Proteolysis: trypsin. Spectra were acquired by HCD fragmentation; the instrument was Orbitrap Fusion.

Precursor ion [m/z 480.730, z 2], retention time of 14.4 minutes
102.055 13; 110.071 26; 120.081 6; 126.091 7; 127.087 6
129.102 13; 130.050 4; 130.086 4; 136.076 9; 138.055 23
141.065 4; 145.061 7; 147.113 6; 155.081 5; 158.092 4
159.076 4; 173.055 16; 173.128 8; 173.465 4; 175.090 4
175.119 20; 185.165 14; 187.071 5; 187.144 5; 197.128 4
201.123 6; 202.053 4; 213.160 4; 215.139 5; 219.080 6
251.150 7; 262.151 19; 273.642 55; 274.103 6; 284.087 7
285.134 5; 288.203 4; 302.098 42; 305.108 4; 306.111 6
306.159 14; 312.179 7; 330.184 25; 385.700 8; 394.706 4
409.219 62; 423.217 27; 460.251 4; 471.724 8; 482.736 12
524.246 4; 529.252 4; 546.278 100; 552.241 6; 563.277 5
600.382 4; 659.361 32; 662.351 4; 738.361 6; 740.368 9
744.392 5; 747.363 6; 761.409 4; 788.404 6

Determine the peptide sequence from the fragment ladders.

The precursor is at m/z 480.730, its charge is 2+, and its neutral mass is 959.445 Da.

y series, reading in from the C-terminus, initial value water plus a proton (19.018):
y1 175.119: +156.101 = R
y2 262.151: +87.032 = S
y3 409.219: +147.068 = F
y4 546.278: +137.059 = H
y5 659.361: +113.083 = L/I
y6 788.404: +129.043 = E
From the last y ion up to MH+: 172.05 = a gap (could be D + G, in either order)

Reading from the N-terminal end, the b series starts at a proton (1.007):
b2 173.055: +172.048 = a gap (could be D + G, in either order)
b3 302.098: +129.043 = E
b5 552.241: +250.143 = a gap (could be H + L/I, in either order)
The whole peptide (MH+ - H2O) lies 390.20 above the last b ion, matching an unassigned stretch

The steps fix [172.048]ELHFSR, where a mass stands for residues that they leave open. Each L may be isoleucine.

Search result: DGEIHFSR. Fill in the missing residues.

The gap of 172.048 is DG, calculated 172.048.
Calculated mass 959.446 Da; observed 959.445 Da.

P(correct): 99%
Peak assignments:
- immonium E, 102.055
- immonium H, 110.071
- immonium F, 120.081
- a_2, 145.061
- y_1-17, 158.092
- internal GE-28, 159.076
- b_2, 173.055
- y_1, 175.119
- internal GE, 187.071
- internal IH, 251.150
- y_2, 262.151
- y_4(2+), 273.642
- a_3, 274.103
- b_3-18, 284.087
- internal HF, 285.134
- b_3, 302.098
- y_5(2+), 330.184
- y_6-18(2+), 385.700
- y_6(2+), 394.706
- y_3, 409.219
- y_7(2+), 423.217
- parent-18(2+), 471.724
- a_5, 524.246
- y_4-17, 529.252
- y_4, 546.278
- b_5, 552.241
- y_5, 659.361
- y_6, 788.404